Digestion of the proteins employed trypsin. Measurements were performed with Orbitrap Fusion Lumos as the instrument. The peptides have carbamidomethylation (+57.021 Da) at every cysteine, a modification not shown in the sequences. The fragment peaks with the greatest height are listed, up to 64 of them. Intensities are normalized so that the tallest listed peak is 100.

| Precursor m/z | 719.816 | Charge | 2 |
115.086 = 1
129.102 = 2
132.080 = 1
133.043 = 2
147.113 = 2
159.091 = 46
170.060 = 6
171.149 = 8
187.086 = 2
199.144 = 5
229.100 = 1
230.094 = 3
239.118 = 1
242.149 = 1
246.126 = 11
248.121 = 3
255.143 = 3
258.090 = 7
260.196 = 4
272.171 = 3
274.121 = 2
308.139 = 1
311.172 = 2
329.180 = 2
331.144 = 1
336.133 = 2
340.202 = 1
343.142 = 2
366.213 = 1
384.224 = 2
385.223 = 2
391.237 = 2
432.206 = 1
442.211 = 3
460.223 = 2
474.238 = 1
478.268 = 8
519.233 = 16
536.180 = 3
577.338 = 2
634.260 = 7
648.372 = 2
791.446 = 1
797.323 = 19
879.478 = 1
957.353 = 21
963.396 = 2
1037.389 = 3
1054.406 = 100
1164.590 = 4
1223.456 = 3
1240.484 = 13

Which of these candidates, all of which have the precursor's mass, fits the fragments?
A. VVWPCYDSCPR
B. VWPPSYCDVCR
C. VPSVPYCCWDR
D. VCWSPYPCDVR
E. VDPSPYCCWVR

Candidate A, VVWPCYDSCPR. Matching b and y ions: 10 for A, 0 for B, 1 for C, 0 for D and 0 for E.

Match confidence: 0.99
Fragment assignments: 133.043 is immonium C(cam) | 159.091 is immonium W | 171.149 is a2 | 199.144 is b2 | 230.094 is internal-PC-CO | 255.143 is y2-NH3 | 258.090 is internal-PC | 272.171 is y2 | 385.223 is b3 | 432.206 is y3 | 519.233 is y4 | 536.180 is internal-PCYD | 634.260 is y5 | 797.323 is y6 | 957.353 is y7 | 1037.389 is y8-NH3 | 1054.406 is y8 | 1223.456 is y9-NH3 | 1240.484 is y9